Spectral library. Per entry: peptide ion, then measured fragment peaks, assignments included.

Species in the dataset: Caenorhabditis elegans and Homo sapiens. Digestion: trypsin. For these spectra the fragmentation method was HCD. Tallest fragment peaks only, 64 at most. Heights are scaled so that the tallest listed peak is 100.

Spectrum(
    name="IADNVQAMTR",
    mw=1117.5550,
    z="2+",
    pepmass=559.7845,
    peak_mz=[606.302, 934.440, 1005.477, 157.134, 819.411, 478.245, 185.128, 705.371, 175.119, 210.162, 210.149, 230.077, 589.275, 300.155, 129.102, 183.113, 407.206, 616.285, 301.114, 276.167, 120.081, 127.087, 369.176, 275.172],
    h=[100, 99, 78, 58, 54, 43, 37, 35, 32, 26, 20, 20, 20, 17, 16, 14, 14, 14, 13, 12, 12, 12, 12, 11],
    annotation=["y5", "y8", "y9", "a2", "y7", "y4", "b2", "y6", "y1", "", "", "internal DN", "y5-NH3", "b3", "", "", "y3", "", "internal ADN", "y2", "", "", "", ""]
)
Confidence: 0.99